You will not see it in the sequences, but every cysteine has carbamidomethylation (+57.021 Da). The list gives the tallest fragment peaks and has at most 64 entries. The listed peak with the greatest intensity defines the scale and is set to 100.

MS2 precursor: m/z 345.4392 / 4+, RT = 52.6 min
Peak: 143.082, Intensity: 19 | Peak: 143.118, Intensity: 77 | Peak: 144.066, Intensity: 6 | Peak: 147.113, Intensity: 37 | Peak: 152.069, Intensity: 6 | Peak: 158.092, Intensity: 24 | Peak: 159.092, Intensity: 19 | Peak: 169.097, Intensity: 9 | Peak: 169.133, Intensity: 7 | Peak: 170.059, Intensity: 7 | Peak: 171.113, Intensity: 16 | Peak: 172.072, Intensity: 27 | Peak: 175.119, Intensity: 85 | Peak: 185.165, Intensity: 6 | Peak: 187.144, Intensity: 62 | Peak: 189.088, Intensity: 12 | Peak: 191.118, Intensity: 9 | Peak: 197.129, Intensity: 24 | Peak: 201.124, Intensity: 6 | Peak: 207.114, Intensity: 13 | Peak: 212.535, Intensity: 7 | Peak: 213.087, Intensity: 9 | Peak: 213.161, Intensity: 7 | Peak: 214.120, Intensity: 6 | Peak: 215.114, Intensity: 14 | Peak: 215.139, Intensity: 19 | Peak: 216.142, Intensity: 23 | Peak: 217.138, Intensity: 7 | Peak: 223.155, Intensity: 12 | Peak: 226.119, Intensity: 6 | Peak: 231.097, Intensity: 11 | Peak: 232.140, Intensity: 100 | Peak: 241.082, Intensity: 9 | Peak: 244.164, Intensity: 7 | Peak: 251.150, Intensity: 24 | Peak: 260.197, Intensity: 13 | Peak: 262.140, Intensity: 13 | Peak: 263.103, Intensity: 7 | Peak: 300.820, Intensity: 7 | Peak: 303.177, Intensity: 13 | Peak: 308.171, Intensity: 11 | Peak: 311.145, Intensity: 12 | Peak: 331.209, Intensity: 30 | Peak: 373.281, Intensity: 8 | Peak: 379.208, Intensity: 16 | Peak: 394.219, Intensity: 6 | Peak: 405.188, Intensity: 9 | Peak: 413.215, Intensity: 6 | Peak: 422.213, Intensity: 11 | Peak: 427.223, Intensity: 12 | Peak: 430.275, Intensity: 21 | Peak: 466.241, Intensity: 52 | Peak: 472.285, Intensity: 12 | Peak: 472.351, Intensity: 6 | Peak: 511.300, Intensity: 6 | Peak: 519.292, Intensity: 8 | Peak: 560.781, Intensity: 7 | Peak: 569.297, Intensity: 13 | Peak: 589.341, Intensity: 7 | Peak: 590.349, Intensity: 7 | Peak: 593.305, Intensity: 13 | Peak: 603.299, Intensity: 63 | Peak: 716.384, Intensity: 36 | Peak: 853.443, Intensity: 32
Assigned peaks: y1+ +R = 175.119, y2+ +Q = 303.177, y3+ +Y = 466.241, y4+ +H = 603.299, y5+ +L = 716.384, y6+ +H = 853.443, y6++ = 427.223, y9++ +NGI = 569.297, b2+ +AA = 143.082, b5+ +VNG = 413.215, y1-NH3+ = 158.092, y9-NH3++ = 560.781, GIH internal = 308.171, NGIH internal = 422.213
Call: AAVNGIHLHYQR [very high]
Elemental formula: C61H95N21O16 | Precursor mass error: +0.8 ppm | Intensity explained: 32% | Backbone bonds with an ion: 9 of 11 | From protein: Biphenyl hydrolase like (Bphl, F7FBS0) | Protein positions: 44-55 | Protein's organism: Rattus norvegicus | Precursor neutral mass: 1377.728 Da | Order taken from the database: N4-G5

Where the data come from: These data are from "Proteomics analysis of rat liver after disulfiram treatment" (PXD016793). Biological source: Rattus norvegicus. The sample: strain: Sprague-Dawley; material: liver; treatment: disulfiram; dose: 100 mg/kg body weight; medium: standard diet; time: 12 weeks. Digest: trypsin. MS2 spectra: HCD, acquired on Q Exactive.